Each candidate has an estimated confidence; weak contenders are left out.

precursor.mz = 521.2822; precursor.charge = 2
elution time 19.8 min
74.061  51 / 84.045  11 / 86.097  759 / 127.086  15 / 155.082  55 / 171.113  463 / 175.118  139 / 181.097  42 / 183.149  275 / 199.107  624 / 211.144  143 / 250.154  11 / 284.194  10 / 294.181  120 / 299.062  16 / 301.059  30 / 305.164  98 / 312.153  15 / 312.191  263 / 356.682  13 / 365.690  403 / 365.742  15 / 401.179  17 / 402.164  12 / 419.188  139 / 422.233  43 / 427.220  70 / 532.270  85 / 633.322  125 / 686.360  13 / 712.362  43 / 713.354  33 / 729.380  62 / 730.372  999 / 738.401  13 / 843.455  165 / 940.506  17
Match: TPLPTLN[+0.9840]ER - firm
Modifications: deamidation on N7
Formula: C45H76N12O16
Theoretical neutral mass: 1040.5502 Da
Precursor mass error: -0.4 ppm
Matched intensity: 93%
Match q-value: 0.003
Source protein: Serine/threonine-protein kinase MARK2 (MARK2, Q7KZI7)
Protein positions: 6-14
Taxon: Homo sapiens
Measured neutral mass: 1040.550 Da
Stretches of unproven order: none
Peaks accounted for: 175.118 (y1) | 419.188 (y3) | 532.270 (y4) | 633.322 (y5) | 730.372 (y6) | 365.690 (y6^2) | 843.455 (y7) | 422.233 (y7^2) | 940.506 (y8) | 199.107 (b2) | 312.191 (b3) | 738.401 (b7) | 401.179 (y3-H2O) | 402.164 (y3-NH3) | 712.362 (y6-H2O) | 356.682 (y6-H2O^2) | 181.097 (b2-H2O) | 294.181 (b3-H2O) | 74.061 (a1) | 171.113 (a2) | 284.194 (a3) | 183.149 (int PL-CO) | 211.144 (int PL) | 427.220 (int PTLN[+0.9840]) | 84.045 (E-H2O immonium) | 86.097 (L/I immonium)

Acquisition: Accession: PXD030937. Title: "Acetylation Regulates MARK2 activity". Species sampled: Homo sapiens. Sample conditions: strain: 293A; material: immunopurified MARK2 gel band from transfected cells; genotype: MARK2-K82R (kinase inactive) overexpression. Protease used: trypsin. Mass spectrometer Q Exactive HF, fragmentation HCD.